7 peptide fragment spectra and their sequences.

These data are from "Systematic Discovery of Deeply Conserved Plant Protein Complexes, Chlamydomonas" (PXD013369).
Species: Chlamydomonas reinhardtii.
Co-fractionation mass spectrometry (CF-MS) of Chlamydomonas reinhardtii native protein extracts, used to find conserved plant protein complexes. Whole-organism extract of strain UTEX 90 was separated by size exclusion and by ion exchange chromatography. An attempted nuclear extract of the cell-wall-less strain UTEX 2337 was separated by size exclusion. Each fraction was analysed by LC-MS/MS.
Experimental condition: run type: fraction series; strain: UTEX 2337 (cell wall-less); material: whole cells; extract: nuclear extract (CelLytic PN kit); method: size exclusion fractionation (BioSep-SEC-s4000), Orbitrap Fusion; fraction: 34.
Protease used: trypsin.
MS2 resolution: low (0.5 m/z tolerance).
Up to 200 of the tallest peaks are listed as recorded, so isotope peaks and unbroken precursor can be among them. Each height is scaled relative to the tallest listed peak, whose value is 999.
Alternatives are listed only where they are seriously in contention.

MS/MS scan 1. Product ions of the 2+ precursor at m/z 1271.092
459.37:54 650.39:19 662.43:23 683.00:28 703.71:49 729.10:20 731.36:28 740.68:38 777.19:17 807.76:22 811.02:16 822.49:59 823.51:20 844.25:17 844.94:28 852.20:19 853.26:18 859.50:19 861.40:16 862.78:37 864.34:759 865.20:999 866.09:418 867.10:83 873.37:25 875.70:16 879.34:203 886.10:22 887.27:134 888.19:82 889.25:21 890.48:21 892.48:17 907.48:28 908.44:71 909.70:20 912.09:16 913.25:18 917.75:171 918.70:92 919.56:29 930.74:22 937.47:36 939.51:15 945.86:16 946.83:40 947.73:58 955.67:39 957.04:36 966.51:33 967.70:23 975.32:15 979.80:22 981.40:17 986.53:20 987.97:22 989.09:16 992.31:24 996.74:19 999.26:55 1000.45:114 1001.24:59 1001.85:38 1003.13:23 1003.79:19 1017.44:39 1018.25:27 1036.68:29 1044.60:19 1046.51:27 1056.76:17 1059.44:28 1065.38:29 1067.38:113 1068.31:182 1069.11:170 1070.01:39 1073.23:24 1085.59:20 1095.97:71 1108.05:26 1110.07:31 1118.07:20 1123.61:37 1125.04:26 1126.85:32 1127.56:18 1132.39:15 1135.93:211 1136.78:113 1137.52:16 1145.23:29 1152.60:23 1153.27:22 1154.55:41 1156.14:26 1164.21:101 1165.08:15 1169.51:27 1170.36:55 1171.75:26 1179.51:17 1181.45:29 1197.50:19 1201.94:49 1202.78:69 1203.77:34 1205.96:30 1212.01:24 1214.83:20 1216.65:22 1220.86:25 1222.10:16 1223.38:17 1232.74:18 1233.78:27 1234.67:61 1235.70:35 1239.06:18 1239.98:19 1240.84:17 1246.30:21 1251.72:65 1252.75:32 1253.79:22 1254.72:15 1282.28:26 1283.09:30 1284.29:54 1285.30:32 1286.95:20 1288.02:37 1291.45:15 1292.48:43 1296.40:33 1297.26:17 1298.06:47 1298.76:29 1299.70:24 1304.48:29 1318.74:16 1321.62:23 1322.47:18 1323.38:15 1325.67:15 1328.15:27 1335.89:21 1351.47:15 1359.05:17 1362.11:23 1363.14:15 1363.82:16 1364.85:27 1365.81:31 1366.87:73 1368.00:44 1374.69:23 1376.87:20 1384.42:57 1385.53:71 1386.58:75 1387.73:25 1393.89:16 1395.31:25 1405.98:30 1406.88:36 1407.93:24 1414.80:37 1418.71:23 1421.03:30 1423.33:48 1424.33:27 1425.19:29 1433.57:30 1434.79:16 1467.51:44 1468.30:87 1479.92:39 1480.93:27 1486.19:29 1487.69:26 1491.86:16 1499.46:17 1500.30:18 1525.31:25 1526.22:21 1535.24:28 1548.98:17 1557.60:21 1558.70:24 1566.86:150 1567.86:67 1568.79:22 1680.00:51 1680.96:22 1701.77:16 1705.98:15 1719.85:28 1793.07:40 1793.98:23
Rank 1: MASC[Carbamidomethyl]SPDIISLDQSVDFTDGVKR (confidence 0.90)
Molecular formula: C106H173N29O39S2; Share of listed intensity explained: 7%; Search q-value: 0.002
Peak annotations: 459.37 = y4, 822.49 = y7, 937.47 = y8, 1036.68 = y9, 1123.61 = y10, 1251.72 = y11, 1566.86 = y14, 1418.71 = b13, 1719.85 = b16, 1487.69 = b14-H2O, 823.51 = y7 isotope, 1252.75 = y11 isotope, 1567.86 = y14 isotope

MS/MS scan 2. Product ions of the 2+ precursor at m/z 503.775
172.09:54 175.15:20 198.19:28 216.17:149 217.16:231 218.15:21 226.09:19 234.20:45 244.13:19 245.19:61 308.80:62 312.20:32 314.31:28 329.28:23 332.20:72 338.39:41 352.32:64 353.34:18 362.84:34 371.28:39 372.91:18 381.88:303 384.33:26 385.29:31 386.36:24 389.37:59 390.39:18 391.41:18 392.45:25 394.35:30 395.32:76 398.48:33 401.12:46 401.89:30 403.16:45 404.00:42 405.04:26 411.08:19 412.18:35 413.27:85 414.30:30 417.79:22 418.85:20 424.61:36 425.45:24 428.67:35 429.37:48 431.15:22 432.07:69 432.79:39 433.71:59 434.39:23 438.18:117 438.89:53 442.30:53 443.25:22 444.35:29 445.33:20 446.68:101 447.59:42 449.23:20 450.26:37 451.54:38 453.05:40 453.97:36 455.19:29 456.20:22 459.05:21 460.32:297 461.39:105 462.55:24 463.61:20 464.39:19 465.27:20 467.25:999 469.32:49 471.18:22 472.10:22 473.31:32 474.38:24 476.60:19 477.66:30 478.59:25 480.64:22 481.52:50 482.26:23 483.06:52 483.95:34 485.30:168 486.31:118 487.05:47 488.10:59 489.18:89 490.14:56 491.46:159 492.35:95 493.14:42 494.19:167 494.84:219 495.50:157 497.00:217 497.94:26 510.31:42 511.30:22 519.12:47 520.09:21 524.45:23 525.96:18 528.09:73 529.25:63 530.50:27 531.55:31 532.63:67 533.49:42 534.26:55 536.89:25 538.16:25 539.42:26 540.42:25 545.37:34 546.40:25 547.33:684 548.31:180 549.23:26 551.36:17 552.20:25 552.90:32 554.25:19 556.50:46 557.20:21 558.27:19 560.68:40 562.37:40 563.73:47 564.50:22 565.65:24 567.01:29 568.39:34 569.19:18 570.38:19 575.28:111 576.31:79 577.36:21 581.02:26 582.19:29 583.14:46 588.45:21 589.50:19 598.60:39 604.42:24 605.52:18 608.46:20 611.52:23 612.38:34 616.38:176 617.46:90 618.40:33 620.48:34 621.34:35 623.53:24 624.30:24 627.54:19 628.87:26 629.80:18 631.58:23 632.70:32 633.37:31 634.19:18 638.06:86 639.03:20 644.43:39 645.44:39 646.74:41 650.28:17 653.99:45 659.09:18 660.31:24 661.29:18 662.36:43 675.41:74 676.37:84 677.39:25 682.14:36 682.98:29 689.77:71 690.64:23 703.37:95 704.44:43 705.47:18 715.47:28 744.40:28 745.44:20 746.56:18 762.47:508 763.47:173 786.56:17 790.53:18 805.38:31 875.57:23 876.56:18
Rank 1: MISKPFQR (confidence 0.99)
Molecular formula: C45H75N13O11S; Share of listed intensity explained: 25%; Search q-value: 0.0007
Peak annotations: 175.15 = y1, 450.26 = y3, 547.33 = y4, 762.47 = y6, 381.88 = y6 2+, 245.19 = b2, 332.20 = b3, 460.32 = b4, 217.16 = a2, 494.84 = prec-H2O 2+, 461.39 = b4 isotope, 548.31 = y4 isotope, 763.47 = y6 isotope

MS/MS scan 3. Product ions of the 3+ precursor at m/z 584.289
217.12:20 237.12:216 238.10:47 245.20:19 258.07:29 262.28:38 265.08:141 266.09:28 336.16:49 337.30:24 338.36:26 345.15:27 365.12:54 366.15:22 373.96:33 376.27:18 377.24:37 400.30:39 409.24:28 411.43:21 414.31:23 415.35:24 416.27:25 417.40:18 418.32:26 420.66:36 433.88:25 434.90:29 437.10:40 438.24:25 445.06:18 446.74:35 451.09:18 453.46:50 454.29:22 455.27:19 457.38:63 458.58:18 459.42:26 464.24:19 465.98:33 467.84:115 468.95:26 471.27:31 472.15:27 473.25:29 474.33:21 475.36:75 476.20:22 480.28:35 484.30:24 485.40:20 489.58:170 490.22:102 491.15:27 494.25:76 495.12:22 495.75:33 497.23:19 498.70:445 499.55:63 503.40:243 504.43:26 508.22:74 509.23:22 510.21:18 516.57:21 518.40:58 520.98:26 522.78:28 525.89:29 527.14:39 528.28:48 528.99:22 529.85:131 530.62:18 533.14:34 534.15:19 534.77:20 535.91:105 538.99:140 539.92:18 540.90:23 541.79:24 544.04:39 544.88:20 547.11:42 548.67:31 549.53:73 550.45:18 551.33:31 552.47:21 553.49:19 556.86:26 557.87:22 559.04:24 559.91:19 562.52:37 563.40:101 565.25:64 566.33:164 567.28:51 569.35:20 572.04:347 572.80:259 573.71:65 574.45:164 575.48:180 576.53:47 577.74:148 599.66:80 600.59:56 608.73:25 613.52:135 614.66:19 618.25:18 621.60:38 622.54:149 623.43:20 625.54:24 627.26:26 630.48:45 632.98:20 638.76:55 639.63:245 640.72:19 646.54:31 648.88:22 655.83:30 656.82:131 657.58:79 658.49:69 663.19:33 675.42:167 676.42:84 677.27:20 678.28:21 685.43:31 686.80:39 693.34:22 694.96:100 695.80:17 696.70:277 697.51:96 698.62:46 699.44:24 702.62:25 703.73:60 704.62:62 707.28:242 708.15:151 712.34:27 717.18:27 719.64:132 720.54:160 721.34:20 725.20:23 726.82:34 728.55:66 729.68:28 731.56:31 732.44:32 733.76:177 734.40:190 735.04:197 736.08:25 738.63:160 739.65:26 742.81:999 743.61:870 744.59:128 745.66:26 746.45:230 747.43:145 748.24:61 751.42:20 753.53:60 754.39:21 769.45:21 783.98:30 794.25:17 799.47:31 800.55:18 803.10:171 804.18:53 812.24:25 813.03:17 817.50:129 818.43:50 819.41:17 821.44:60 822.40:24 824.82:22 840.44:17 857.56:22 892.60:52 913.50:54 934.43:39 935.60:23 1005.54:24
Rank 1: GAESYGQQLAATNDVVK (confidence 0.99)
Molecular formula: C74H119N21O28; Share of listed intensity explained: 17%; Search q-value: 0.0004
Peak annotations: 574.45 = y5, 675.42 = y6, 746.45 = y7, 817.50 = y8, 622.54 = y12 2+, 508.22 = b5, 565.25 = b6, 693.34 = b7, 821.44 = b8, 934.43 = b9, 467.84 = b9 2+, 1005.54 = b10, 503.40 = b10 2+, 538.99 = b11 2+, 490.22 = b5-H2O, 529.85 = y10 2+ or b11-H2O 2+, 694.96 = b14-H2O 2+ or y13-H2O 2+, 803.10 = b16 2+ or y15-H2O 2+, 491.15 = b5-H2O isotope, 509.23 = b5 isotope, 676.42 = y6 isotope, 818.43 = y8 isotope, 822.40 = b8 isotope, 935.60 = b9 isotope

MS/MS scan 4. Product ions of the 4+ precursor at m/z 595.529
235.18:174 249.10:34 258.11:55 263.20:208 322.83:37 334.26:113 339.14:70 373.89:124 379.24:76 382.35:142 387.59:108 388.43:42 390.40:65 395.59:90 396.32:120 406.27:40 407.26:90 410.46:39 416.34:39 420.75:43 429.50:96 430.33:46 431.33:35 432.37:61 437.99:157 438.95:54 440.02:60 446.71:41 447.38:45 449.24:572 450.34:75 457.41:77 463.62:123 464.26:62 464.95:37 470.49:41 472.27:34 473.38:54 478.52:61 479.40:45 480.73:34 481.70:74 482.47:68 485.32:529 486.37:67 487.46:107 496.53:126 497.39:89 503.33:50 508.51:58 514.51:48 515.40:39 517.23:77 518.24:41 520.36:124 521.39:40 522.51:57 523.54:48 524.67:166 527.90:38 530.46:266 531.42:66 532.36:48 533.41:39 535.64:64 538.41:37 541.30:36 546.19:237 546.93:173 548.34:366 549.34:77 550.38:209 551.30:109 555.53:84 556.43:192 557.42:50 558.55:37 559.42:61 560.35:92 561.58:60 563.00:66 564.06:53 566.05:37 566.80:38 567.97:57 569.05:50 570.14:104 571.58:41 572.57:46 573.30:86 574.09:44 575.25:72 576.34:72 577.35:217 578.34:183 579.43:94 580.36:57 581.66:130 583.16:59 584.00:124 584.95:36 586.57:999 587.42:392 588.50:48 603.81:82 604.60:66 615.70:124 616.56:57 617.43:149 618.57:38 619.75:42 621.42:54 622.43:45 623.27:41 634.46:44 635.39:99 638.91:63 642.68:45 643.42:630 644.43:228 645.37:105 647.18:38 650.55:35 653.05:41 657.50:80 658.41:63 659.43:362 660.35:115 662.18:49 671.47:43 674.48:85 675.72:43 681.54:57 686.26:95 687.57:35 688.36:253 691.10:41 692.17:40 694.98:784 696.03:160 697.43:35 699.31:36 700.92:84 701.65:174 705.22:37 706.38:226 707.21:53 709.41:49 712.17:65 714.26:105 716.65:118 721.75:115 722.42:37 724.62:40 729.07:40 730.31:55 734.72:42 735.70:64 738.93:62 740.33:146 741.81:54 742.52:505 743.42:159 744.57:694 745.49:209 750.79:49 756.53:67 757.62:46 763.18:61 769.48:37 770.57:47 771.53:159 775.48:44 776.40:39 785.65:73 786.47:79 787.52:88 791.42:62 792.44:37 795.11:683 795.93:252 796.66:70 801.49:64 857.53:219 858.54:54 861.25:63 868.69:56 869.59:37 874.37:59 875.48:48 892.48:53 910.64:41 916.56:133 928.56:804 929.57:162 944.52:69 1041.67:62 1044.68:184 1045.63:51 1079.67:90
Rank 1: MRQNNFTVASMHGDMVQKER (confidence 0.99)
Molecular formula: C97H159N33O31S3; Share of listed intensity explained: 15%; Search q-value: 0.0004
Peak annotations: 432.37 = y3, 560.35 = y4, 694.98 = y12 2+, 744.57 = y13 2+, 795.11 = y14 2+, 416.34 = b3, 791.42 = b6, 892.48 = b7, 496.53 = b8 2+, 1044.68 = b9-H2O, 530.46 = b4 or y14 3+, 659.43 = y5 or y11 2+, 792.44 = b6 isotope

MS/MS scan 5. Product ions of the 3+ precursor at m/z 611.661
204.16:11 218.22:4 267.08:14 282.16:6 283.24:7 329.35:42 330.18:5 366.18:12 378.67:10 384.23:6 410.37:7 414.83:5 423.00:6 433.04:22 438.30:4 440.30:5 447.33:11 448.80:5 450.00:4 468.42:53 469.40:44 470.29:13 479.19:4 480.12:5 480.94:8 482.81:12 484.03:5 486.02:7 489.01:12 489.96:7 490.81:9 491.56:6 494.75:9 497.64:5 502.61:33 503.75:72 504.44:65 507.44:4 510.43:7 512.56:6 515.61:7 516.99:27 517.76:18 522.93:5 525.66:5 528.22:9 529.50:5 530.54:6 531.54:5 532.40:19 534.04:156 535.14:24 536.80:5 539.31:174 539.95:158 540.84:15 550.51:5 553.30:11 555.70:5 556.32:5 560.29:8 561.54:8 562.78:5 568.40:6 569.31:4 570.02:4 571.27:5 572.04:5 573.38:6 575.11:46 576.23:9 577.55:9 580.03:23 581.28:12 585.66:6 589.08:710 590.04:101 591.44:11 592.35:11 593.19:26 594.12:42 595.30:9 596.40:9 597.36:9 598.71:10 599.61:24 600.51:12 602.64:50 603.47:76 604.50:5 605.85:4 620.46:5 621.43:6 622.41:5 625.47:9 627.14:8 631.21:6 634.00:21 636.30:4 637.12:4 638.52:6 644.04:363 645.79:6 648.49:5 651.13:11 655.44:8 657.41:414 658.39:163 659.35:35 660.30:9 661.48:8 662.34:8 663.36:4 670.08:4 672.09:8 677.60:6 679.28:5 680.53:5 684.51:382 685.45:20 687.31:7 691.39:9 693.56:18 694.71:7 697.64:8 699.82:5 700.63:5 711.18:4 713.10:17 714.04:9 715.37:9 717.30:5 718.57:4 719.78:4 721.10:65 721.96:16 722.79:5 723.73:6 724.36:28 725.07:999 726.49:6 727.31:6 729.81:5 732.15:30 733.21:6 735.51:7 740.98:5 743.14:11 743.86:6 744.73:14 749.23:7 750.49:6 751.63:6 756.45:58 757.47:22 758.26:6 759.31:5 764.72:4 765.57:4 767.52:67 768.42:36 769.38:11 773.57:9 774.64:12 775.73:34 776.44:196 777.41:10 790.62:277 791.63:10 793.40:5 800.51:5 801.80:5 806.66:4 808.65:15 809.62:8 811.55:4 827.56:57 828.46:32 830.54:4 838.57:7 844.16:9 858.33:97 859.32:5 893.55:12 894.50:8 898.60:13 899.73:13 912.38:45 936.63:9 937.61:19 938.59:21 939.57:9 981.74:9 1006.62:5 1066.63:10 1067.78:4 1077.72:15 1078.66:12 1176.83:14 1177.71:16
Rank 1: IREPEAAPAAAVPAAAEAK (confidence 0.90)
Molecular formula: C80H133N23O26; Share of listed intensity explained: 30%; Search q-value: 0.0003
Peak annotations: 657.41 = y7, 756.45 = y8, 827.56 = y9, 534.04 = y12 2+, 767.52 = b7, 433.04 = b8 2+, 503.75 = b10 2+, 539.31 = b11 2+, 589.08 = b12 2+, 580.03 = b12-H2O 2+, 658.39 = y7 isotope, 757.47 = y8 isotope, 768.42 = b7 isotope, 828.46 = y9 isotope

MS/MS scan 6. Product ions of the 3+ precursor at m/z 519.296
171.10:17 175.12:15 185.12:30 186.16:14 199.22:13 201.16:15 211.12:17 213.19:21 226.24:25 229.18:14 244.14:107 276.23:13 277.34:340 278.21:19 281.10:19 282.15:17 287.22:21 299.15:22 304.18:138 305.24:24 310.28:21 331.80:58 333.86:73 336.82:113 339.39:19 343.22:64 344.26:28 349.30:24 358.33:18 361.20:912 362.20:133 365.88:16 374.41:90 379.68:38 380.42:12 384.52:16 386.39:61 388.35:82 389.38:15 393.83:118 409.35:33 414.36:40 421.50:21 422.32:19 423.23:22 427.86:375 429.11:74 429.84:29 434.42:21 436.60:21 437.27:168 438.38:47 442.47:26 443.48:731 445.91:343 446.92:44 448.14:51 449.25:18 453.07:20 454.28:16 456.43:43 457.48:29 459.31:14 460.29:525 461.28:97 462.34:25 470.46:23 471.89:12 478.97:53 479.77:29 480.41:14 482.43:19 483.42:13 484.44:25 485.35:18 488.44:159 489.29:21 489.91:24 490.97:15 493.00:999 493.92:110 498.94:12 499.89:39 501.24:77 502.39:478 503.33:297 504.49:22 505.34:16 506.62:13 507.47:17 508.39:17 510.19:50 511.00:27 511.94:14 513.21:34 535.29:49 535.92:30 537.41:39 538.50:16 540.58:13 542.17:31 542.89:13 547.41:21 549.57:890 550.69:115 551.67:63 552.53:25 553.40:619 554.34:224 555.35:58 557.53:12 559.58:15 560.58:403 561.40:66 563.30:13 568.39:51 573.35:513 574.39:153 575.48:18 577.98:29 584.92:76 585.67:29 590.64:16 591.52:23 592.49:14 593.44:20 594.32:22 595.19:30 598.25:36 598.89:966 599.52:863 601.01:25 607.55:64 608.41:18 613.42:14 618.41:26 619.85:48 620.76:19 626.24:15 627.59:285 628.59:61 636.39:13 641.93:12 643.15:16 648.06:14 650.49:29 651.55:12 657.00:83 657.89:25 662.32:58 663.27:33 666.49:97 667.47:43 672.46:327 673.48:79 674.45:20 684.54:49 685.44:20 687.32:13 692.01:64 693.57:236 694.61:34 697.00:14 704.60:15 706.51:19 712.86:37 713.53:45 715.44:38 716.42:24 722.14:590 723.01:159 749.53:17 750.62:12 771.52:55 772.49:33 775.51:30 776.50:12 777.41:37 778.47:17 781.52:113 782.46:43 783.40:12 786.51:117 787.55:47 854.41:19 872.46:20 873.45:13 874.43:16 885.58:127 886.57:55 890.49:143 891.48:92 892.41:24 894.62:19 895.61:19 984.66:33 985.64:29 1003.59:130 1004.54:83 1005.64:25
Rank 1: LGEHPQLDLPIVPK (confidence 0.99)
Molecular formula: C72H118N18O20; Share of listed intensity explained: 26%; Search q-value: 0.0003
Peak annotations: 244.14 = y2, 343.22 = y3, 456.43 = y4, 553.40 = y5, 277.34 = y5 2+, 666.49 = y6, 781.52 = y7, 560.58 = y10 2+, 693.57 = y12 2+, 722.14 = y13 2+, 437.27 = b4, 662.32 = b6, 775.51 = b7, 388.35 = b7 2+, 890.49 = b8, 445.91 = b8 2+, 1003.59 = b9, 502.39 = b9 2+, 657.00 = b12 2+, 554.34 = y5 isotope, 663.27 = b6 isotope, 667.47 = y6 isotope, 776.50 = b7 isotope, 782.46 = y7 isotope, 891.48 = b8 isotope, 1004.54 = b9 isotope

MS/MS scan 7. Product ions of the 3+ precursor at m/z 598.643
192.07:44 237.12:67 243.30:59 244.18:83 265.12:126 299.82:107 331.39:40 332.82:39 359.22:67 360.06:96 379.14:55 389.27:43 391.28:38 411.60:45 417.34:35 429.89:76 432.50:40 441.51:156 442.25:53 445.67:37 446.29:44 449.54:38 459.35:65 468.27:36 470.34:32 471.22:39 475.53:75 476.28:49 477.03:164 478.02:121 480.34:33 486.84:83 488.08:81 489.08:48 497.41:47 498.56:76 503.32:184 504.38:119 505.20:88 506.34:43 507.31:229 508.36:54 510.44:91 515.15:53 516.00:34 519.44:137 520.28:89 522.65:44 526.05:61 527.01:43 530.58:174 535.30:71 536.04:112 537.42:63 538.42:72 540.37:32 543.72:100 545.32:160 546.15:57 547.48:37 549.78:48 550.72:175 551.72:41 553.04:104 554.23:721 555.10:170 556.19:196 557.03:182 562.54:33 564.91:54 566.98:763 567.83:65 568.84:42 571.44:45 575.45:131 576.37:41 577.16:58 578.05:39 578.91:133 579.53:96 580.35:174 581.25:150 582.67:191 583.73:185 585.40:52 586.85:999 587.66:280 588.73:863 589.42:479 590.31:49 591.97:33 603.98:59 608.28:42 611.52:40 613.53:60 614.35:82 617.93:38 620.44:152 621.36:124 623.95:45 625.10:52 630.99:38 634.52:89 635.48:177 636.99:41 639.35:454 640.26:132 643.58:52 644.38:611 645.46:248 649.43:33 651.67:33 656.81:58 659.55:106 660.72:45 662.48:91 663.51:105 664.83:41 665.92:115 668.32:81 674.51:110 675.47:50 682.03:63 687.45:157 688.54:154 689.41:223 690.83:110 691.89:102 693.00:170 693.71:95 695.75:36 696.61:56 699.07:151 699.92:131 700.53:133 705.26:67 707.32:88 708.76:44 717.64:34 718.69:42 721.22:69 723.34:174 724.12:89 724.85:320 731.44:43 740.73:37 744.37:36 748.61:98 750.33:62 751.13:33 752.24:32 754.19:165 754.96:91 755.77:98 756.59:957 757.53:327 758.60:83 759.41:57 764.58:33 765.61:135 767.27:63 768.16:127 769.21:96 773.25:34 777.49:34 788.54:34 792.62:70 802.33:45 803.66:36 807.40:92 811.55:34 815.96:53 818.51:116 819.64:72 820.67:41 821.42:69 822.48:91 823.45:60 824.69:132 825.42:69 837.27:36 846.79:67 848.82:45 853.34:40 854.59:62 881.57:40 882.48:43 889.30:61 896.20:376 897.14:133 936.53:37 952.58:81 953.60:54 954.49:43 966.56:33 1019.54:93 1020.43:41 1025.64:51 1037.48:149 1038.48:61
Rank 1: YTLEISDGGTINAQALK (confidence 0.99)
Molecular formula: C78H128N20O28; Share of listed intensity explained: 16%; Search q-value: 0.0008
Peak annotations: 331.39 = y3, 459.35 = y4, 530.58 = y5, 486.84 = y10 2+, 765.61 = y15 2+, 265.12 = b2, 507.31 = b4, 620.44 = b5, 707.32 = b6, 822.48 = b7, 936.53 = b9, 1037.48 = b10, 519.44 = b10 2+, 768.16 = b15 2+, 824.69 = b16 2+, 689.41 = b6-H2O, 566.98 = b11-H2O 2+, 644.38 = y6 or y13 2+, 508.36 = b4 isotope, 823.45 = b7 isotope, 1038.48 = b10 isotope